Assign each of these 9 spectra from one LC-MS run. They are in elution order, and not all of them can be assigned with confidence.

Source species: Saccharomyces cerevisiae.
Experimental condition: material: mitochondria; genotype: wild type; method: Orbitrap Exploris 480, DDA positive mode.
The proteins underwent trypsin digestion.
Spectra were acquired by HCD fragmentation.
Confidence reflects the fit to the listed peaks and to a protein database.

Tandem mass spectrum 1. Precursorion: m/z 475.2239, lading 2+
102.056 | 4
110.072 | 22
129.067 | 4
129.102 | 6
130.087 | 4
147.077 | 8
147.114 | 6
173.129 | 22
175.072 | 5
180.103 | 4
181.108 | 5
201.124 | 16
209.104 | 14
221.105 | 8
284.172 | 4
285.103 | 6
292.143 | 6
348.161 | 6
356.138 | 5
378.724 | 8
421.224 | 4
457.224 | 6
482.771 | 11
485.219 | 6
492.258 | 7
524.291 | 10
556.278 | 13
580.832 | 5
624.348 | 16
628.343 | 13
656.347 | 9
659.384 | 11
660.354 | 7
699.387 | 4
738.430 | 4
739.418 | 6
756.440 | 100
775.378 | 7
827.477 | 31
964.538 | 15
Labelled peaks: 147.114 -> y1, 284.172 -> y2, 660.354 -> y5, 775.378 -> y6, 175.072 -> b2, 129.102 -> y1-H2O, 130.087 -> y1-NH3, 147.077 -> a2, 110.072 -> imm H
Top hit: SSDTQFHK - moderate
Neutral mass: 948.433 Da

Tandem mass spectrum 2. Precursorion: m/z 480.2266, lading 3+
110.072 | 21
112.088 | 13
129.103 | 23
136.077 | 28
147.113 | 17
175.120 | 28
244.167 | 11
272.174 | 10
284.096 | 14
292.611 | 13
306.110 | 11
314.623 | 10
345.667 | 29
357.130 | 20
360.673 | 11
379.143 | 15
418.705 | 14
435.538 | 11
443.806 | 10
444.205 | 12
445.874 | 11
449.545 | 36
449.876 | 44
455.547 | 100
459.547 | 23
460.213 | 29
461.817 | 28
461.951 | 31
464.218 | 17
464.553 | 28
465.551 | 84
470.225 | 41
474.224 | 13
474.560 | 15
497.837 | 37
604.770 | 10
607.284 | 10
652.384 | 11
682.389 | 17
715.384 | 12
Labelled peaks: none
Top hit: no reliable match
Neutral mass: 1437.658 Da

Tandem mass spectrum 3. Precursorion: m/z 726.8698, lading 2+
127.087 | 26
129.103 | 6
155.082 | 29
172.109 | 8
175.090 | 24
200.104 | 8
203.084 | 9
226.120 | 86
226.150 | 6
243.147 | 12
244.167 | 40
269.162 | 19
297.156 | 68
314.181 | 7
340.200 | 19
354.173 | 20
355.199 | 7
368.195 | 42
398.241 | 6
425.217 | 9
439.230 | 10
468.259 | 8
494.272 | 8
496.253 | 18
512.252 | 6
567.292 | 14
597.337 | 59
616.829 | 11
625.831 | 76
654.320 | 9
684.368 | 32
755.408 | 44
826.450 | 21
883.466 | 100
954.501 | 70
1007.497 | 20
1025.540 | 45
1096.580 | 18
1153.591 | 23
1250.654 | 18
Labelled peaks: 244.167 -> y2, 597.337 -> y5, 684.368 -> y6, 755.408 -> y7, 826.450 -> y8, 883.466 -> y9, 954.501 -> y10, 1025.540 -> y11, 1096.580 -> y12, 1153.591 -> y13, 1250.654 -> y14, 625.831 -> y14^2, 203.084 -> b2, 129.103 -> y1-H2O, 355.199 -> y3-NH3, 616.829 -> y14-H2O^2, 175.090 -> a2, 127.087 -> int(PG-CO), 155.082 -> int(PG), 200.104 -> int(GAA), 226.120 -> int(PQ), 297.156 -> int(PGAA), 368.195 -> int(PGAAA), 425.217 -> int(PGAAAG)
Top hit: AMPGAAAGAASPQQPK - very high
Precursor error: +4.1 ppm
Share of listed intensity explained: 82%
Neutral mass: 1451.725 Da

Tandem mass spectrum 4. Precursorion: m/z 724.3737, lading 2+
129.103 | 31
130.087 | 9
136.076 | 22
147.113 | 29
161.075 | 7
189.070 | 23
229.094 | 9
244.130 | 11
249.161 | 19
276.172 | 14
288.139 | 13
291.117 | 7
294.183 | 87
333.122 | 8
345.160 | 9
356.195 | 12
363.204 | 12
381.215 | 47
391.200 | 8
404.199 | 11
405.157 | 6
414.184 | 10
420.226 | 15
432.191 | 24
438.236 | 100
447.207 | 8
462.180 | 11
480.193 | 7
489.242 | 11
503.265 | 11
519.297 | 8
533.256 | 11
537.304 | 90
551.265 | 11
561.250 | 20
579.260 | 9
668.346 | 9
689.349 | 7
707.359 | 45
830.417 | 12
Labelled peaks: 147.113 -> y1, 489.242 -> y4, 830.417 -> y7, 391.200 -> b3, 129.103 -> y1-H2O, 130.087 -> y1-NH3, 244.130 -> y2-NH3, 249.161 -> a2, 363.204 -> a3, 136.076 -> imm Y
Top hit: YINNINNINNNK - moderate
Neutral mass: 1446.733 Da

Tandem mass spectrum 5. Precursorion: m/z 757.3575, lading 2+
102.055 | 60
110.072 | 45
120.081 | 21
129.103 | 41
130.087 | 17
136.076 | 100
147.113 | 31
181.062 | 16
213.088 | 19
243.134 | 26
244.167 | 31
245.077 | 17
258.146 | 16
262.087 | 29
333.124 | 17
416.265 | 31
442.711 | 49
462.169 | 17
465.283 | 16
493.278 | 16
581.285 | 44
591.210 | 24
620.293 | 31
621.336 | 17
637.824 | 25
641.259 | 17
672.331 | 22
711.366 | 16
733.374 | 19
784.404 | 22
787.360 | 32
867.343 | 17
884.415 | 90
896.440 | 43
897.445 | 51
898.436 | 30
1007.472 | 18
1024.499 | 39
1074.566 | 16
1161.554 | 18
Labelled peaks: 147.113 -> y1, 711.366 -> y7, 897.445 -> y9, 129.103 -> y1-H2O, 130.087 -> y1-NH3, 102.055 -> imm E, 136.076 -> imm Y
Top hit: SGEETLGEGYGSSLK - low
Neutral mass: 1512.700 Da

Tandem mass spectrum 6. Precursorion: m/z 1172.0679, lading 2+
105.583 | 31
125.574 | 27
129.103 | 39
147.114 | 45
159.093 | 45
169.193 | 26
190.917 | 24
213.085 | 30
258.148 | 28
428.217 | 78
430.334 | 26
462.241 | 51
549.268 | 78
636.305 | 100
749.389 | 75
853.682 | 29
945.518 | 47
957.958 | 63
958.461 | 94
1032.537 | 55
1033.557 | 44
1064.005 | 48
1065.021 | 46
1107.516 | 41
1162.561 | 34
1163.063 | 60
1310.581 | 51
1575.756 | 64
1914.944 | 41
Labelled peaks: 147.114 -> y1, 462.241 -> y3, 549.268 -> y4, 636.305 -> y5, 749.389 -> y6, 945.518 -> y8, 1032.537 -> y9, 1575.756 -> y14, 1914.944 -> y17, 957.958 -> y17^2, 1064.005 -> y19^2, 1107.516 -> y20^2, 428.217 -> b4, 1310.581 -> b12, 129.103 -> y1-H2O, 258.148 -> y2-H2O, 1162.561 -> prec-H2O^2, 1163.063 -> prec-NH3^2, 159.093 -> imm W, 958.461 -> y17^2+i
Top hit: KSPDPIEGEQNDSPVLSSWEK selected as M+1 - very high
Share of listed intensity explained: 80%
Neutral mass: 2342.121 Da (M+1 peak)

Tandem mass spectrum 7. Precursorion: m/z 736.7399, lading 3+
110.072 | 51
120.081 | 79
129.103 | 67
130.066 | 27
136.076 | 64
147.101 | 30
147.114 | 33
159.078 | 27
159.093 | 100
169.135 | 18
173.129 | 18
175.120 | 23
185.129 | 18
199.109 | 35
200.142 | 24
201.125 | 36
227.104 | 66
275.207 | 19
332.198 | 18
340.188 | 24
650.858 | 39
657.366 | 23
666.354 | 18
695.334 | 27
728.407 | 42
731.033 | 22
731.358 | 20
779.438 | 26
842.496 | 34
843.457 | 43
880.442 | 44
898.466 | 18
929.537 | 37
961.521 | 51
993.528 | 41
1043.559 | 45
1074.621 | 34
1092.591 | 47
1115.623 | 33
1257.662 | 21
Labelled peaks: 147.114 -> y1, 275.207 -> y2, 842.496 -> y7, 929.537 -> y8, 1115.623 -> y9, 880.442 -> b9, 993.528 -> b10, 1092.591 -> b11, 129.103 -> y1-H2O, 340.188 -> int(PEI), 110.072 -> imm H, 159.093 -> imm W
Top hit: LMALAHGADLVWSPEIIDKK selected as M+1 - high
Share of listed intensity explained: 37%
Neutral mass: 2207.198 Da (M+1 peak)

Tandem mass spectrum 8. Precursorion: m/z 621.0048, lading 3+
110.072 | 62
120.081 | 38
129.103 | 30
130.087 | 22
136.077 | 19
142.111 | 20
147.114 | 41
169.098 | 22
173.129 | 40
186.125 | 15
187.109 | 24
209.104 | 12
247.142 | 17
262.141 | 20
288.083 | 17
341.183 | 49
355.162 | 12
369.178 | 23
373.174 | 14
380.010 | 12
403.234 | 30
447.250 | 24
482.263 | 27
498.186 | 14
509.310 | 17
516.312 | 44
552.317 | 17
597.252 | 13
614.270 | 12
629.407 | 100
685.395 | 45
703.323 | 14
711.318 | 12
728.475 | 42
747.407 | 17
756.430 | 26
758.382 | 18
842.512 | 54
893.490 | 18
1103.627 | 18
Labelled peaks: 147.114 -> y1, 262.141 -> y2, 685.395 -> y6, 756.430 -> y7, 893.490 -> y8, 447.250 -> y8^2, 1103.627 -> y10, 552.317 -> y10^2, 369.178 -> b4, 482.263 -> b5, 758.382 -> b7, 129.103 -> y1-H2O, 130.087 -> y1-NH3, 169.098 -> a2, 341.183 -> a4, 110.072 -> imm H, 120.081 -> imm F
Top hit: D[-18.0106]VTAIFEPLHAPNVIDK - very low; or DVTAIFE[-18.0106]PLHAPNVIDK - very low; or DVT[-18.0106]AIFEPLHAPNVIDK - very low
Neutral mass: 1859.993 Da

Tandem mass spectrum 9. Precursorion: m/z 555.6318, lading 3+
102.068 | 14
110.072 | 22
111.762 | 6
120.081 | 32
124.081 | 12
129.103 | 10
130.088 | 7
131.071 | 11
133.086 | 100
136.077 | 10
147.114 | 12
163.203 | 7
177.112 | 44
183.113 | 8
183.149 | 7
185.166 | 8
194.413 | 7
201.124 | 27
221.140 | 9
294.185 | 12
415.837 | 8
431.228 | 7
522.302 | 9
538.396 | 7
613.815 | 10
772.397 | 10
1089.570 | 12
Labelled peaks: 147.114 -> y1, 294.185 -> y2, 522.302 -> y4, 772.397 -> y6, 1089.570 -> y9, 613.815 -> y10^2, 129.103 -> y1-H2O, 130.088 -> y1-NH3, 201.124 -> a2, 110.072 -> imm H, 120.081 -> imm F, 136.077 -> imm Y
Top hit: LDPIHAFVSYN[+0.9840]LFK - high
Precursor error: +7.5 ppm
Share of listed intensity explained: 40%
Neutral mass: 1663.874 Da